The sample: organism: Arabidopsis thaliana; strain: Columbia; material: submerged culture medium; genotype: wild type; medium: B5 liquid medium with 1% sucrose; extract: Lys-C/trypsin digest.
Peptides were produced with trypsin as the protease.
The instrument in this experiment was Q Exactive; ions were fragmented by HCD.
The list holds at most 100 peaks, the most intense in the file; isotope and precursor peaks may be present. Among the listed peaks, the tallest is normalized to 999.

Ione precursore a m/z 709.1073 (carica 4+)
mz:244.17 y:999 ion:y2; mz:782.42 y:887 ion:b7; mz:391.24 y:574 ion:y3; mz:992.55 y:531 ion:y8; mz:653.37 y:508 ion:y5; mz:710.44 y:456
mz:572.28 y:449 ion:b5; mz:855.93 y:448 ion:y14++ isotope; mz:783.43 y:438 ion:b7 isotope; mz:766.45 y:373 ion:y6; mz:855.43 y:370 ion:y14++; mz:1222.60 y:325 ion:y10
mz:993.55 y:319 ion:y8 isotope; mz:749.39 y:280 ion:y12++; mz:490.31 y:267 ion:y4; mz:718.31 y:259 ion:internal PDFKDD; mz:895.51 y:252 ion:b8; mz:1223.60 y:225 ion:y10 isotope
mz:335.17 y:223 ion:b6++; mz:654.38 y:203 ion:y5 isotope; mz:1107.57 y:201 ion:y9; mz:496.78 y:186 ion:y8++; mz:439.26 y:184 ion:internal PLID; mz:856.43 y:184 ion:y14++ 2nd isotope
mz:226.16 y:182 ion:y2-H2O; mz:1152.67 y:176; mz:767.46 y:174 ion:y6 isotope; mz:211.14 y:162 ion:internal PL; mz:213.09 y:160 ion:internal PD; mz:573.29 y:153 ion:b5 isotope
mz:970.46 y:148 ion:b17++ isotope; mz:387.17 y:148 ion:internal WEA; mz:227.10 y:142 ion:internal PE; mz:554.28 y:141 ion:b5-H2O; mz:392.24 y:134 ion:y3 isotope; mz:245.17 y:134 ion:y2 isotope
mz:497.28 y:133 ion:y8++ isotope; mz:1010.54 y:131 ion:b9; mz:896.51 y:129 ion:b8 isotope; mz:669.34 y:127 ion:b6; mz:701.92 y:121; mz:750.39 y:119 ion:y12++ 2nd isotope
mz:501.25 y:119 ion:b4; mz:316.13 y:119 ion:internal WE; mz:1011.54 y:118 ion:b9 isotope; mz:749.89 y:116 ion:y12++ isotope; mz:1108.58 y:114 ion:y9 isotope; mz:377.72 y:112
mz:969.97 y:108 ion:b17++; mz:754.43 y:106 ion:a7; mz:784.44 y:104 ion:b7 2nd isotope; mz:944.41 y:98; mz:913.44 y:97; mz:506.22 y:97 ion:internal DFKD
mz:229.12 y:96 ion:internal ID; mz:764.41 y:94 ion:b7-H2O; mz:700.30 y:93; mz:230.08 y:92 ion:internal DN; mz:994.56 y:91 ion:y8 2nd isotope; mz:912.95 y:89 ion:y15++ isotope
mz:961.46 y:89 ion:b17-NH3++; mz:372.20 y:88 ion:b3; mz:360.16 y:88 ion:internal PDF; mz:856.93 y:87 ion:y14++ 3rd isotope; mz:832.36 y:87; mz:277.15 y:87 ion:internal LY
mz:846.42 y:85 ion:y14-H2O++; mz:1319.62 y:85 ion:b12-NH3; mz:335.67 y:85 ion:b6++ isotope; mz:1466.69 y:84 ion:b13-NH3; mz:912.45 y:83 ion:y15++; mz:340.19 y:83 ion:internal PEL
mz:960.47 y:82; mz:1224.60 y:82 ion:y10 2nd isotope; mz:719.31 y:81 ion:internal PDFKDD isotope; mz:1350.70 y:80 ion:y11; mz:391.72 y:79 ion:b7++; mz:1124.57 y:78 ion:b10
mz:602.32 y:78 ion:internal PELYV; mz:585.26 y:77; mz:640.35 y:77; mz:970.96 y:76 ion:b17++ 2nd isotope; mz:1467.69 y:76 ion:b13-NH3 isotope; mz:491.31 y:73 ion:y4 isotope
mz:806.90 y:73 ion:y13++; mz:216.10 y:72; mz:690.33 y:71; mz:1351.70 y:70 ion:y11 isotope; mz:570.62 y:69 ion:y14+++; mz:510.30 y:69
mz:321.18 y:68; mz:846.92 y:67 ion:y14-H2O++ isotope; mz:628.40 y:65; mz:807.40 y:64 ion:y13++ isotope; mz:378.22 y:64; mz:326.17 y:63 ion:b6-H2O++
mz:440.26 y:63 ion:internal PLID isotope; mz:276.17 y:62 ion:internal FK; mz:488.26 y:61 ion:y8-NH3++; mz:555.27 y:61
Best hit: GKWEAPLIDNPDFKDDPELYVFPK, probability 50%; else GKWEAPLIDNPDFKDDPEIYVFPK, probability 50%
The I/L forms fit the peaks equally well.
Precursor neutral mass: 2832.400 Da